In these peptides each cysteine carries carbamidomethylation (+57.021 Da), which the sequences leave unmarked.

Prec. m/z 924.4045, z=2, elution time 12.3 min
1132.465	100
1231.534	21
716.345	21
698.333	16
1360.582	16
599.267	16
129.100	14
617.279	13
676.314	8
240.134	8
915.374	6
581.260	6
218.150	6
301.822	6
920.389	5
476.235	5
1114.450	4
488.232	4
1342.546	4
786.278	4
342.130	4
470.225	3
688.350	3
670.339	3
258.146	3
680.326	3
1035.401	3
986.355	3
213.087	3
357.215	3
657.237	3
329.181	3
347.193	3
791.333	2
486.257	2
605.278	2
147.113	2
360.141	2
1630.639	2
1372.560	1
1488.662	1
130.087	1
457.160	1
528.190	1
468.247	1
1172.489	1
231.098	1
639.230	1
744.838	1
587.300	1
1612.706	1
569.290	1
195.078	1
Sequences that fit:
1. ETEKEVPDEDAEEEAK - firm
Modified residues: none
Elemental formula: C75H118N18O36
Calculated mass: 1846.7956 Da
Share of listed intensity explained: 85%
Backbone bonds with an ion: 14 of 15
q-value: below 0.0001
Source protein: Histidine kinase/HSP90-like ATPase domain-containing protein (SMACR_04445, A0A8S8ZWW4)
Protein positions: 213-228
Neutral mass: 1846.794 Da
Stretches of unproven order: E1-T2
What each peak is: 147.113 = y1; 218.150 = y2; 347.193 = y3; 476.235 = y4; 605.278 = y5; 676.314 = y6; 791.333 = y7; 920.389 = y8; 1035.401 = y9; 1132.465 = y10; 1231.534 = y11; 1360.582 = y12; 1488.662 = y13; 744.838 = y13++; 231.098 = b2; 360.141 = b3; 488.232 = b4; 617.279 = b5; 716.345 = b6; 1172.489 = b10; 1372.560 = b12; 1630.639 = b14; 130.087 = y1-NH3; 329.181 = y3-H2O; 1114.450 = y10-H2O; 1342.546 = y12-H2O; 213.087 = b2-H2O; 342.130 = b3-H2O; 470.225 = b4-H2O; 599.267 = b5-H2O; 698.333 = b6-H2O; 688.350 = a6; 240.134 = int EK-H2O; 258.146 = int EK; 357.215 = int KEV; 457.160 = int PDED; 486.257 = int EKEV; 528.190 = int PDEDA; 657.237 = int PDEDAE

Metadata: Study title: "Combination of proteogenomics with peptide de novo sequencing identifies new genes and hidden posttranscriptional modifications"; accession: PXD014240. Source species: Sordaria macrospora. Sample conditions: strain: R19027 (wild type); genotype: wild type; genome: PRJNA391581; material: mycelium; time: 7 days; medium: BMM liquid medium; method: trypsin digestion, pH 8. The digest was prepared with trypsin.